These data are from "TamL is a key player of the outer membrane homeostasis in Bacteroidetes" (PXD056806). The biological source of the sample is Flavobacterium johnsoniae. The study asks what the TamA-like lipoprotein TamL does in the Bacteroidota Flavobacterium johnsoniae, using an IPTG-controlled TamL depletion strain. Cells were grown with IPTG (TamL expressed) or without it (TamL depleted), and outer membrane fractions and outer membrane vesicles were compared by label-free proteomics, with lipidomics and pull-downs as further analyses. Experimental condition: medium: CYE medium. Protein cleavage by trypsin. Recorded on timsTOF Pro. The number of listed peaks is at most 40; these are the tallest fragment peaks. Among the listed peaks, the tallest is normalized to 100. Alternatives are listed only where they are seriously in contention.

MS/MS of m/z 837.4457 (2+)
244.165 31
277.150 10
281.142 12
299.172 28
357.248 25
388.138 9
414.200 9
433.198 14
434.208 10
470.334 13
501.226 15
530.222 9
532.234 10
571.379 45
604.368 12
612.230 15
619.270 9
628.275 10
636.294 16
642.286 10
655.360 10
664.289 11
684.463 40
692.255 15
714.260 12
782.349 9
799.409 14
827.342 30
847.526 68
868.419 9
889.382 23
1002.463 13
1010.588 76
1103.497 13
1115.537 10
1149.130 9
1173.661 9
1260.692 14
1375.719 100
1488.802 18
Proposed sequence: NALDSYYYLTLLPK
ID confidence: 0.99
Modifications: none | Error: +3.4 ppm | Intensity explained: 69% | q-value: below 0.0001 | Residues whose order the peaks leave open: N1-A2, P13-K14
Labelled peaks:
* 244.165 = y2
* 299.172 = b3
* 357.248 = y3
* 414.200 = b4
* 470.334 = y4
* 501.226 = b5
* 571.379 = y5
* 636.294 = a6
* 664.289 = b6
* 684.463 = y6
* 827.342 = b7
* 847.526 = y7
* 1010.588 = y8
* 1103.497 = b9
* 1173.661 = y9
* 1260.692 = y10
* 1375.719 = y11
* 1488.802 = y12